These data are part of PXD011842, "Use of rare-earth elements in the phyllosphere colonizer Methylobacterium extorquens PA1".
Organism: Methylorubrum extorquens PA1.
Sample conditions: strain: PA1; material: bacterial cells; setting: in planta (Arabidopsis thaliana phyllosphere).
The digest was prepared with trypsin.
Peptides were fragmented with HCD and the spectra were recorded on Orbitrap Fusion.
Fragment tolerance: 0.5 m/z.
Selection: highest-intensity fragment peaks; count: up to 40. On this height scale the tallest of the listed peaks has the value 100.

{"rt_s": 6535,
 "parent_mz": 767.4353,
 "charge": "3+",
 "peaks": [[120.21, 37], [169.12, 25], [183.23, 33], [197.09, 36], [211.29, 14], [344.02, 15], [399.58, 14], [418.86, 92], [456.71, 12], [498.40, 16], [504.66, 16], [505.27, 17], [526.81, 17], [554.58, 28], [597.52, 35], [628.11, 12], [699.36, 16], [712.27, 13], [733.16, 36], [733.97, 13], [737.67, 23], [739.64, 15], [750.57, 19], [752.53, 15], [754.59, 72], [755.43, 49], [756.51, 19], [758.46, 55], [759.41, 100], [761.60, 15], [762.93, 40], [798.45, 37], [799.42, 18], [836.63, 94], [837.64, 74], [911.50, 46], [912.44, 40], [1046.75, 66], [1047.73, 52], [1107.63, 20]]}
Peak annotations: y4 = 498.40 | y7 +GAL = 739.64 | y8 +P = 836.63 | y8^2+ = 418.86 | y10 +PL = 1046.75 | y11^2+ +F = 597.52 | b7 = 699.36 | b8 +V = 798.45 | b9 +I = 911.50 | b11 +PV = 1107.63 | b11^2+ = 554.58 | b12^2+ +F = 628.11 | b14^2+ +PL = 733.16 | parent-H2O^3+ = 761.60 | immonium F = 120.21 | b8 isotope = 799.42 | y10 isotope = 1047.73
Top candidate: SPADC[Carbamidomethyl]PAVIPVFPLPGALLLPR
Confidence: 0.90
PTMs: carbamidomethylation on C5
Chemical formula: C108H174N26O27S
Error: +3.4 ppm
From protein: LON peptidase substrate-binding domain-containing protein (BK022_18675, A0A1S1P367)
Order not shown by the fragments: S1-A7, P10-V11, P13-L14, G16-L18, L19-R22